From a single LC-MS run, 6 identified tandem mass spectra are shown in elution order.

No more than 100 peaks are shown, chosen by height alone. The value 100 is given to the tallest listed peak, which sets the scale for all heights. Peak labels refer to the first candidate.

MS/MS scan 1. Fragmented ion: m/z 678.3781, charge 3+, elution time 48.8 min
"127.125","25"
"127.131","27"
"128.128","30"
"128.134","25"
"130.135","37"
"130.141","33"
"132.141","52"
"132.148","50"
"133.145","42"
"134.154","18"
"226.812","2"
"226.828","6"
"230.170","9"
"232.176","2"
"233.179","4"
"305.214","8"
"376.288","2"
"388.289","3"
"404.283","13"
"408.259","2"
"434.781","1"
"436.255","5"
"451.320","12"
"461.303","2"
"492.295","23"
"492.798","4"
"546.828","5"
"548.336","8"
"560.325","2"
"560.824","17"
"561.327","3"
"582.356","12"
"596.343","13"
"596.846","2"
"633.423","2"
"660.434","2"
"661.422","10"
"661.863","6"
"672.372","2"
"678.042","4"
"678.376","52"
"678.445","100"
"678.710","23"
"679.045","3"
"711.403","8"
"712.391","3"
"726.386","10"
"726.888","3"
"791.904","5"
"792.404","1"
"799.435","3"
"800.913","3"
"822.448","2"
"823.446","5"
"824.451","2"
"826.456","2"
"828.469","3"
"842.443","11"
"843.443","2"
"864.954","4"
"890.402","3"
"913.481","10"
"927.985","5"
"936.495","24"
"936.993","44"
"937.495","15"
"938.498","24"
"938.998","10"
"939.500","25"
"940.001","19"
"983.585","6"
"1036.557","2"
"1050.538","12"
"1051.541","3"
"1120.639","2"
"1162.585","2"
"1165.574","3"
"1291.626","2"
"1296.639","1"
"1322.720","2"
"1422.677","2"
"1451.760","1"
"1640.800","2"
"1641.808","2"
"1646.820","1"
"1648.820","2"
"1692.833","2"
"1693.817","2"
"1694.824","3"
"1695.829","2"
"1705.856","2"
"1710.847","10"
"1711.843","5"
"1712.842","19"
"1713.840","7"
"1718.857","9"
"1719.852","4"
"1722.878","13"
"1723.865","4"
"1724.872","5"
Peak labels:
reporter ion	127.13
reporter ion	127.13
reporter ion	128.13
reporter ion	128.13
reporter ion	130.14
reporter ion	130.14
reporter ion	132.14
reporter ion	132.15
reporter ion	133.15
reporter ion	134.15
cleaved tag	305.21
a1	408.26
b2++	434.78
b1	436.26
y1	451.32
b3++	492.30
b3++ isotope	492.80
b4++	560.82
b4++ isotope	561.33
y2	582.36
b5++	596.34
b5++ isotope	596.85
b6++	661.86
prec-H2O+++	672.37
prec+++	678.38
prec+++ isotope	678.71
prec+++ 2nd isotope	679.05
y3	711.40
b7++	726.39
b7++ isotope	726.89
b8++	791.90
b8++ isotope	792.40
y8++	799.44
y4	842.44
y4 isotope	843.44
y5	913.48
b3	983.59
y6	1050.54
y6 isotope	1051.54
b4	1120.64
y7	1165.57
b6	1322.72
b7	1451.76
Top hit: (tmtpro)-MK(tmtpro)DHAMEMK(tmtpro) - confident
Calculated monoisotopic mass: 2032.1089 Da; Bond coverage: 8 of 8; Species: Bdellovibrio bacteriovorus; Measured neutral mass: 2032.112 Da

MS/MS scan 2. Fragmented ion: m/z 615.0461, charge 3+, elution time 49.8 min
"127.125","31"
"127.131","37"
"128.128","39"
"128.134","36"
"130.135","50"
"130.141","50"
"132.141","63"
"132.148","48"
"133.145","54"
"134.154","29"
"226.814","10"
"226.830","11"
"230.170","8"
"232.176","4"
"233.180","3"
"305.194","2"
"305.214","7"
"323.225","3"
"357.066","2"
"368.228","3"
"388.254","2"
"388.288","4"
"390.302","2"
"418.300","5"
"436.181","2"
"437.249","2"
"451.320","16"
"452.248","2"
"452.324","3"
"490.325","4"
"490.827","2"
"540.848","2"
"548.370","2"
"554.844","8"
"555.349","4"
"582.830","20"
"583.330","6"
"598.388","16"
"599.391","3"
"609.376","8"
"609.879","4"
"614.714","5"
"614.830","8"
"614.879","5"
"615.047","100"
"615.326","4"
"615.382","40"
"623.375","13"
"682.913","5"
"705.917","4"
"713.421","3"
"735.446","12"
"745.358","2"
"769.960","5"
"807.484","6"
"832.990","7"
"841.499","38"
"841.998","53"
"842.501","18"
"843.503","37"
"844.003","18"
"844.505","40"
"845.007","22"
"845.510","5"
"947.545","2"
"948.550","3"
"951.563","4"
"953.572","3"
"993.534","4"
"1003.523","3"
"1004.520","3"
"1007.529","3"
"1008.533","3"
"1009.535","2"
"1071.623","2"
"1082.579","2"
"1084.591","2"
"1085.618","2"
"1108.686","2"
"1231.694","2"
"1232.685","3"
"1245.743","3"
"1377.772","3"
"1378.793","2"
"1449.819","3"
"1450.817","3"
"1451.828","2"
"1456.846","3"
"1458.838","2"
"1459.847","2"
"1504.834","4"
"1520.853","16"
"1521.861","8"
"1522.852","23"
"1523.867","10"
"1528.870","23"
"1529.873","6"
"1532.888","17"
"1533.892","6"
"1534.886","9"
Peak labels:
reporter ion	127.13
reporter ion	127.13
reporter ion	128.13
reporter ion	128.13
reporter ion	130.14
reporter ion	130.14
reporter ion	132.14
reporter ion	132.15
reporter ion	133.15
reporter ion	134.15
cleaved tag	305.21
y3++	368.23
a1	390.30
b1	418.30
y1	451.32
y1 isotope	452.32
b3++	490.33
b3++ isotope	490.83
b4++	554.84
b4++ isotope	555.35
y2	598.39
y2 isotope	599.39
prec-NH3+++	609.38
prec+++	615.05
prec+++ isotope	615.38
b5++	623.38
y6++	713.42
y3	735.45
y5	993.53
b4	1108.69
b5	1245.74
Top hit: (tmtpro)-LK(tmtpro)EEHFK(tmtpro) - confident
Calculated monoisotopic mass: 1842.1185 Da; Bond coverage: 6 of 6; Species: Bdellovibrio bacteriovorus; Measured neutral mass: 1842.116 Da

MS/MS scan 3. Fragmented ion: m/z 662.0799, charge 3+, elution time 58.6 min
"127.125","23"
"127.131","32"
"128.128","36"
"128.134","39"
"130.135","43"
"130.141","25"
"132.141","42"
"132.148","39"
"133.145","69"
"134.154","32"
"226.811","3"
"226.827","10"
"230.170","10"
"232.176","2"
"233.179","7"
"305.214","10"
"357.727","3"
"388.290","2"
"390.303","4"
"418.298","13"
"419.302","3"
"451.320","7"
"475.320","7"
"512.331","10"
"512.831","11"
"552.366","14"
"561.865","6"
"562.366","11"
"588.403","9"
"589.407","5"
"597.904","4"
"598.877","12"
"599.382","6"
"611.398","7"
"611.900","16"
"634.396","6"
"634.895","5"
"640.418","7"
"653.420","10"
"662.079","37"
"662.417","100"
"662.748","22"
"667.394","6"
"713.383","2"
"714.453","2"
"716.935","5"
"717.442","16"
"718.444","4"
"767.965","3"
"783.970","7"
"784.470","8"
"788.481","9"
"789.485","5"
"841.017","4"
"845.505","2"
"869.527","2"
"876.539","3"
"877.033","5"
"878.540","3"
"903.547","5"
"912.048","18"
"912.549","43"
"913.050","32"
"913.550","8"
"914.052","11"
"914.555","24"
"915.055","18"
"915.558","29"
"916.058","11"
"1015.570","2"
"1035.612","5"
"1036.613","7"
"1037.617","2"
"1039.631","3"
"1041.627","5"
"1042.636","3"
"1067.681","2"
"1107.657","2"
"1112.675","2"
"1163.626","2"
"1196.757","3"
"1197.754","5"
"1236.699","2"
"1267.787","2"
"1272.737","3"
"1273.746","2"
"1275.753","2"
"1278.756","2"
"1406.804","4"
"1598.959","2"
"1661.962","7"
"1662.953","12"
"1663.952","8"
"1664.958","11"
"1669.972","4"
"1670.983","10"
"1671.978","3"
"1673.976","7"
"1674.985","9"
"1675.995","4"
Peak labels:
reporter ion	127.13
reporter ion	127.13
reporter ion	128.13
reporter ion	128.13
reporter ion	130.14
reporter ion	130.14
reporter ion	132.14
reporter ion	132.15
reporter ion	133.15
reporter ion	134.15
cleaved tag	305.21
a1	390.30
b1	418.30
b1 isotope	419.30
y1	451.32
b2	475.32
y2	552.37
b3	588.40
b3 isotope	589.41
y5++	598.88
y5++ isotope	599.38
y6++	634.40
y6++ isotope	634.90
prec+++	662.08
y3	667.39
b8++	716.94
b4	717.44
b4 isotope	718.44
y9++	783.97
y9++ isotope	784.47
b5	788.48
b5 isotope	789.49
y5	1196.76
y6	1267.79
Top hit: (tmtpro)-LGIEAPK(tmtpro)DTK(tmtpro) - confident
Calculated monoisotopic mass: 1983.2186 Da; Bond coverage: 8 of 9; Species: Bdellovibrio bacteriovorus; Measured neutral mass: 1983.218 Da

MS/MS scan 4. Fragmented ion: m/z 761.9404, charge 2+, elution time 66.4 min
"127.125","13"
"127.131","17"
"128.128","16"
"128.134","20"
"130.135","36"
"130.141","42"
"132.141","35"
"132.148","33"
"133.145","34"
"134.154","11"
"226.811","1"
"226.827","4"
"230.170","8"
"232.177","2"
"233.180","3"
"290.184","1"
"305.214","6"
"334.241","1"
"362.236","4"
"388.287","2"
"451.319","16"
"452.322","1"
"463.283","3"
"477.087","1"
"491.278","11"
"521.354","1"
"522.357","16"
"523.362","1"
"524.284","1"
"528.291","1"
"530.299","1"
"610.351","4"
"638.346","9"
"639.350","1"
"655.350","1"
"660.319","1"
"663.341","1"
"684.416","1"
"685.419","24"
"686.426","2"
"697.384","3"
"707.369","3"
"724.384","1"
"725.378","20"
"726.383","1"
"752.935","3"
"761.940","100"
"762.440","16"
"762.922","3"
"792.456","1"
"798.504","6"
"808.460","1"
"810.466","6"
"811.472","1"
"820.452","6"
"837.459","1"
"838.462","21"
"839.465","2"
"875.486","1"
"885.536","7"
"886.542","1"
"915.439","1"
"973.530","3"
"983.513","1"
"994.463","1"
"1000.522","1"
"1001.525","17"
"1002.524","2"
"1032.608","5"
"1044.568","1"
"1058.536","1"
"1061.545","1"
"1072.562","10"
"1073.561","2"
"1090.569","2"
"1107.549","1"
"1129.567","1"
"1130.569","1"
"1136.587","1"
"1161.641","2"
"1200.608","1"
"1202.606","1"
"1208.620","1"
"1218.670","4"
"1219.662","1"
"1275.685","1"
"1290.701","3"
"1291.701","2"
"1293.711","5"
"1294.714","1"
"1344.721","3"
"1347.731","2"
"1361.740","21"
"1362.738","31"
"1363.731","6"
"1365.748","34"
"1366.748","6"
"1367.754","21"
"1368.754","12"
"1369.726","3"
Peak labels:
reporter ion	127.13
reporter ion	127.13
reporter ion	128.13
reporter ion	128.13
reporter ion	130.14
reporter ion	130.14
reporter ion	132.14
reporter ion	132.15
reporter ion	133.15
reporter ion	134.15
cleaved tag	305.21
a1	334.24
b1	362.24
y1	451.32
y1 isotope	452.32
a2	463.28
b2	491.28
y2	522.36
y2 isotope	523.36
a3	610.35
b3	638.35
b3 isotope	639.35
y3	685.42
y3 isotope	686.43
a4	697.38
b4-H2O	707.37
b4	725.38
b4 isotope	726.38
prec-H2O++	752.94
prec++	761.94
prec++ isotope	762.44
y4	798.50
a5	810.47
a5 isotope	811.47
b5-H2O	820.45
b5	838.46
b5 isotope	839.47
y5	885.54
y5 isotope	886.54
a6	973.53
b6-H2O	983.51
b6	1001.53
b6 isotope	1002.52
y6	1032.61
a7	1044.57
b7	1072.56
b7 isotope	1073.56
y7	1161.64
Top hit: (tmtpro)-GEFSIYAK(tmtpro) - confident
Calculated monoisotopic mass: 1521.8688 Da; Bond coverage: 7 of 7; Species: Bdellovibrio bacteriovorus; Measured neutral mass: 1521.866 Da

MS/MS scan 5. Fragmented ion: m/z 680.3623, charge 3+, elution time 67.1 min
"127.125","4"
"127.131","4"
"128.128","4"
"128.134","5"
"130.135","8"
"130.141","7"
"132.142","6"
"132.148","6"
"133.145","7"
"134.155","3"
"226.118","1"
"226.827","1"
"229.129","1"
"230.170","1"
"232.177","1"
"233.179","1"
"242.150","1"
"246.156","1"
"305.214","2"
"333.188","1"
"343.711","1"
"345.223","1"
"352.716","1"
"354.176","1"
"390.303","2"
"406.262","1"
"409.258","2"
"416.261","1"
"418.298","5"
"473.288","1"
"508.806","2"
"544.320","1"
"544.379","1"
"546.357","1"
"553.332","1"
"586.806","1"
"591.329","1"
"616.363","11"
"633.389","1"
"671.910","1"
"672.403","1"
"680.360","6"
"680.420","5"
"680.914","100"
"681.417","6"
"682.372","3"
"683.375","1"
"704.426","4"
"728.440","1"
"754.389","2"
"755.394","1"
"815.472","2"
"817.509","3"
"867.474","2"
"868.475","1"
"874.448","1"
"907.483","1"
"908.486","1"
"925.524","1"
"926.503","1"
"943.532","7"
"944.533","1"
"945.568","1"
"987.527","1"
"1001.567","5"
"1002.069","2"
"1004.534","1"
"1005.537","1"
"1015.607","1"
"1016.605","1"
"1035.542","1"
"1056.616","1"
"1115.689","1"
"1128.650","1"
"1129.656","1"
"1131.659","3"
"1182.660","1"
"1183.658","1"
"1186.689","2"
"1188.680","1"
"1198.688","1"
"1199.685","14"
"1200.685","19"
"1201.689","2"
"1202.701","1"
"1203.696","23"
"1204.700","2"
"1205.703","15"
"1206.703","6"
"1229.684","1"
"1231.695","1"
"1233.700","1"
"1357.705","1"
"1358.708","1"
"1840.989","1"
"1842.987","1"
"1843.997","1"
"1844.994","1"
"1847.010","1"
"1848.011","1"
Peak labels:
reporter ion	127.13
reporter ion	127.13
reporter ion	128.13
reporter ion	128.13
reporter ion	130.14
reporter ion	130.14
reporter ion	132.14
reporter ion	132.15
reporter ion	133.15
reporter ion	134.16
y2-NH3	229.13
y2	246.16
cleaved tag	305.21
b1	406.26
b2	553.33
b7++	586.81
y5	591.33
prec+++	680.36
b3	682.37
b3 isotope	683.38
y6	754.39
y6 isotope	755.39
y7	867.47
y7 isotope	868.48
b5	907.48
b5 isotope	908.49
y8	1004.53
y8 isotope	1005.54
b6	1035.54
y11	1357.71
y11 isotope	1358.71
Top hit: (tmtpro)-TFEPQQHLYMTLAR - fairly confident
Calculated monoisotopic mass: 2038.0631 Da; Bond coverage: 9 of 13; Species: Bdellovibrio bacteriovorus; Measured neutral mass: 2038.065 Da
Further peaks fit a co-eluting peptide: (tmtpro)-IQSAIQAVAR, charge 2, m/z 680.92; its peaks: y3 345.22, y4 416.26, y5 544.32, b2 546.36, b3 633.39, b4 704.43, y7 728.44, y8 815.47, b5 817.51, y9 943.53, b6 945.57, b7 1016.61

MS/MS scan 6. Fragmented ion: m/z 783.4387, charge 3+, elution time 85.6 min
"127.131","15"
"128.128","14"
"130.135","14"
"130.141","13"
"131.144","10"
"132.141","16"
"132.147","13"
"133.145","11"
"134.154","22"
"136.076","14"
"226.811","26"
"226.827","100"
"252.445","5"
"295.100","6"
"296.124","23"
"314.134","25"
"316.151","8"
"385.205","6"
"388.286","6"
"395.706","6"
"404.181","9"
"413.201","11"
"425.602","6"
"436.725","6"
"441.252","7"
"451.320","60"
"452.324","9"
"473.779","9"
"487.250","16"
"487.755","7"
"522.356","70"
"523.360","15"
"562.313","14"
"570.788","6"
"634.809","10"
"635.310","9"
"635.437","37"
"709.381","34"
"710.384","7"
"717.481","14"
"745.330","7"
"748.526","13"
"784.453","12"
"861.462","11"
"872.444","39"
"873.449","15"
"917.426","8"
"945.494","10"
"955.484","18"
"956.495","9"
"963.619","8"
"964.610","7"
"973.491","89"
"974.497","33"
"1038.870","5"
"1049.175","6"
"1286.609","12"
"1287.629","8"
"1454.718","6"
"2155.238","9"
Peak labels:
reporter ion	127.13
reporter ion	128.13
reporter ion	130.14
reporter ion	130.14
reporter ion	131.14
reporter ion	132.14
reporter ion	132.15
reporter ion	133.15
reporter ion	134.15
imm Y	136.08
internal PSE-H2O	296.12
internal PSE	314.13
internal SEV	316.15
internal PSEV	413.20
y1	451.32
y1 isotope	452.32
y2	522.36
y2 isotope	523.36
b3	562.31
y3	635.44
b4	709.38
b4 isotope	710.38
y4	748.53
b5	872.44
b5 isotope	873.45
a6	945.49
b6-H2O	955.48
b6-H2O isotope	956.50
y6	963.62
b6	973.49
b6 isotope	974.50
b9	1286.61
b11-H2O	1454.72
Top hit: (tmtpro)-AGEFYTPSEVSQLLAK(tmtpro) - confident
Calculated monoisotopic mass: 2347.2921 Da; Bond coverage: 10 of 15; Species: Bdellovibrio bacteriovorus; Measured neutral mass: 2347.294 Da

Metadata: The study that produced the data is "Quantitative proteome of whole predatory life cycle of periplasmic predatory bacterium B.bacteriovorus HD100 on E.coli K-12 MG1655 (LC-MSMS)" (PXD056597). This sample is of Bdellovibrio bacteriovorus HD100 origin. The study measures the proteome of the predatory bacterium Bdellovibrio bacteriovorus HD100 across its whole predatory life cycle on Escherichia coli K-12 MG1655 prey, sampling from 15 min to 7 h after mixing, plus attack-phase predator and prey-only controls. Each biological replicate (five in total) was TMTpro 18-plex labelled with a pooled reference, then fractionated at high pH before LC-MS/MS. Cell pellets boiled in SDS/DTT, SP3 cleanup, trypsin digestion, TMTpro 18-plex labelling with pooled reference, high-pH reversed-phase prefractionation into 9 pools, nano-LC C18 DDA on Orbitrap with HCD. Sample details: strain: HD100 and K-12 MG1655; material: cell pellet; genotype: wild type; medium: Ca/HEPES buffer. The protease here was trypsin. Mass spectrometer used: Orbitrap Fusion Lumos.